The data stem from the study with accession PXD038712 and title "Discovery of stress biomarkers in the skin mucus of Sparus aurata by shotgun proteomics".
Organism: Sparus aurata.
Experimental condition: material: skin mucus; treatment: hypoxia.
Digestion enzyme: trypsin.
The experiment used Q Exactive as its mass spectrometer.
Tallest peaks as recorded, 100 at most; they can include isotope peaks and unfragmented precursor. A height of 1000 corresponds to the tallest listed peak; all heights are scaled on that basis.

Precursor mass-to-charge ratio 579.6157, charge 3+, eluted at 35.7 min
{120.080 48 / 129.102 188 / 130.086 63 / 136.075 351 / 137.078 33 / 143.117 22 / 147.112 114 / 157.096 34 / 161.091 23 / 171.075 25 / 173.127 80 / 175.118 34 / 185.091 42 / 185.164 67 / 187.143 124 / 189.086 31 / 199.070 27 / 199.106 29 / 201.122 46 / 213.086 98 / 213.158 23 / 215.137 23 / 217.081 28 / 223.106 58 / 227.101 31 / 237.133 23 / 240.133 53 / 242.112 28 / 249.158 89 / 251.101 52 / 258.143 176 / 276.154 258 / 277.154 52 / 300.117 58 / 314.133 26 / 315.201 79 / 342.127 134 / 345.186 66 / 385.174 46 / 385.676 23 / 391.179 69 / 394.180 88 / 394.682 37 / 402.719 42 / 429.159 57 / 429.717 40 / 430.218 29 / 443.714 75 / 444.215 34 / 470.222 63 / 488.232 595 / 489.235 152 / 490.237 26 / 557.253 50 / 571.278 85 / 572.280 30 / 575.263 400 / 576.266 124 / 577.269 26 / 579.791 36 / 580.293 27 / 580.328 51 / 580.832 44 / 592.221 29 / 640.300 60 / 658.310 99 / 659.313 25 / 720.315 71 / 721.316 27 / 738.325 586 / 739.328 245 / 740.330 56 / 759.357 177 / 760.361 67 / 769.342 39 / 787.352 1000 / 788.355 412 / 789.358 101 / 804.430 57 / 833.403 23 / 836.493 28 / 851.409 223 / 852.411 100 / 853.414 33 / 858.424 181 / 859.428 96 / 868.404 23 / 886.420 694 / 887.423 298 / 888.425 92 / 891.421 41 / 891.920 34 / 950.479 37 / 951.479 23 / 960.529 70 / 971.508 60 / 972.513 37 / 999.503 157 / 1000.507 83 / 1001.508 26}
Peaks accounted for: 147.11 (y1 +K); 276.15 (y2 +E); 391.18 (y3 +D); 488.23 (y4 +P); 575.26 (y5 +S); 738.33 (y6 +Y); 851.41 (y7 +I); 950.48 (y8 +V); 189.09 (b2 +TS); 345.19 (b3 +R); 571.28 (b5 +PE); 658.31 (b6 +S); 787.35 (b7 +E); 394.18 (b7^2); 886.42 (b8 +V); 443.71 (b8^2); 999.50 (b9 +I); 129.10 (y1-18); 130.09 (y1-17); 258.14 (y2-18); 470.22 (y4-18); 557.25 (y5-18); 720.32 (y6-18); 833.40 (y7-18); 171.08 (b2-18); 640.30 (b6-18); 769.34 (b7-18); 385.17 (b7-18^2); 868.40 (b8-18); 161.09 (a2); 759.36 (a7); 858.42 (a8); 971.51 (a9); 157.10 (int SP-28); 185.09 (int SP); 185.16 (int VI-28); 199.07 (int ES-18); 199.11 (int PE-28); 213.09 (int PD); 213.16 (int VI); 217.08 (int ES); 223.11 (int YS-28); 227.10 (int PE); 249.16 (int IY-28); 251.10 (int YS); 277.15 (int IY); 300.12 (int SPD); 314.13 (int PES); 342.13 (int PDE); 429.16 (int SPDE); 136.08 (Imm-Y); 137.08 (Imm-Y+i); 385.68 (b7-18^2+i); 394.68 (b7^2+i); 444.22 (b8^2+i); 489.24 (y4+i); 490.24 (y4+2i); 572.28 (b5+i); 576.27 (y5+i); 577.27 (y5+2i); 659.31 (b6+i); 721.32 (y6-18+i); 739.33 (y6+i); 740.33 (y6+2i); 760.36 (a7+i); 788.36 (b7+i); 789.36 (b7+2i); 852.41 (y7+i); 853.41 (y7+2i); 859.43 (a8+i); 887.42 (b8+i); 888.43 (b8+2i); 951.48 (y8+i); 972.51 (a9+i); 1000.51 (b9+i); 1001.51 (b9+2i)
Rank 1: TSRPESEVIYSPDEK - firm
Mods: none | Chemical formula: C74H117N19O29 | Precursor error: -0.7 ppm | Matched intensity: 90% | Protein: Transketolase (TKTL2, A0A671USA3) | Residues the ladder does not order: T1-S2, P4-E5